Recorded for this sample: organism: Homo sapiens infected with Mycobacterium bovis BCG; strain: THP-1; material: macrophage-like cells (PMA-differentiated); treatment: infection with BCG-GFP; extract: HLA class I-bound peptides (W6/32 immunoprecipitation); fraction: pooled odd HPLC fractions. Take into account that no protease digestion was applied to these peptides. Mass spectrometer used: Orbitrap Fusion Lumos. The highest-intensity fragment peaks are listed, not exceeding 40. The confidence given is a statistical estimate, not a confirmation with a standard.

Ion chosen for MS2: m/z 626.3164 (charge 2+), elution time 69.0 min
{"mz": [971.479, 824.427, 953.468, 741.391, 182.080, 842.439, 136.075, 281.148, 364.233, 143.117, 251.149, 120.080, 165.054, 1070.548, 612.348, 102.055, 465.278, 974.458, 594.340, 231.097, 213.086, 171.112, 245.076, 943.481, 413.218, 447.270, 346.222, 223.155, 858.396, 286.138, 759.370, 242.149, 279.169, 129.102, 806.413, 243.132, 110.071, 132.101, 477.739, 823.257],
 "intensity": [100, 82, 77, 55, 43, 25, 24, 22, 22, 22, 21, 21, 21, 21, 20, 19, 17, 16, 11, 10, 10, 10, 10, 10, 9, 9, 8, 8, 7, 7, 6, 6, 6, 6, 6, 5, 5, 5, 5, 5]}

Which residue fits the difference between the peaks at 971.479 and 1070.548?
Gap 99.069: valine (V), residue mass 99.068.

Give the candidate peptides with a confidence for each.
HLITFETEVY (0.99)

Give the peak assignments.
182.08  y1 +Y
281.15  y2 +V
251.15  b2 +HL
364.23  b3 +I
465.28  b4 +T
612.35  b5 +F
741.39  b6 +E
842.44  b7 +T
971.48  b8 +E
1070.55  b9 +V
346.22  b3-H2O
447.27  b4-H2O
594.34  b5-H2O
824.43  b7-H2O
953.47  b8-H2O
223.16  a2
943.48  a8
213.09  internal ET-H2O
231.10  internal ET
102.06  imm(E)
110.07  imm(H)
120.08  imm(F)
136.08  imm(Y)

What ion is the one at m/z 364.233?
The signal at m/z 364.233 corresponds to b3, namely the first 3 residues (HLI), charge 1+.